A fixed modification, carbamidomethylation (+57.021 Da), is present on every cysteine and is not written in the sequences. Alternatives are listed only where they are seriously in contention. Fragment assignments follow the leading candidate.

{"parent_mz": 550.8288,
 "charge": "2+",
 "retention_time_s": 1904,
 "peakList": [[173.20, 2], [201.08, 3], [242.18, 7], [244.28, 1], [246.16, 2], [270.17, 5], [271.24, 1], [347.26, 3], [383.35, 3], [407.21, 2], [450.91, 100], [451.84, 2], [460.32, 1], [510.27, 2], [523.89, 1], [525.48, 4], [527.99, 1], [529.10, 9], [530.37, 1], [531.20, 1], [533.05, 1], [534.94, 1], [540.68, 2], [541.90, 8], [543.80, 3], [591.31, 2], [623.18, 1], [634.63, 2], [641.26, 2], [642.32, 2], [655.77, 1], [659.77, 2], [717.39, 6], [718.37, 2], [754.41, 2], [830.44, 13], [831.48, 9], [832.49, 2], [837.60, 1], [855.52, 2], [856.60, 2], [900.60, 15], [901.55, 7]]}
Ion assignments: b2 (201.08), a3 (270.17), y3 (347.26), y8++ (450.91), parent-H2O++ (541.90), b7 (754.41), y8 (900.60), y8 iso1 (901.55)
Peptide matches:
1. SIPVLMLTAR - 0.99
Formula: C49H89N13O13S
Precursor error: +0.6 ppm
Explained intensity: 60%
Cleavages seen: 2 of 9
Observed mass: 1099.643 Da
Order not fixed by the main ion series: S1-I2, P3-L7, T8-R10

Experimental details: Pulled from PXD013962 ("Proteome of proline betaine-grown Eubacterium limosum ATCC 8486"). The sample was obtained from Eubacterium limosum. Sample conditions: strain: ATCC 8486; material: cells; medium: defined medium with 50 mM proline betaine; treatment: growth substrate proline betaine. Proteins were subjected to digestion with trypsin. Instrument for these spectra: Orbitrap Fusion. Fragment masses are of low resolution, good to about 0.5 m/z.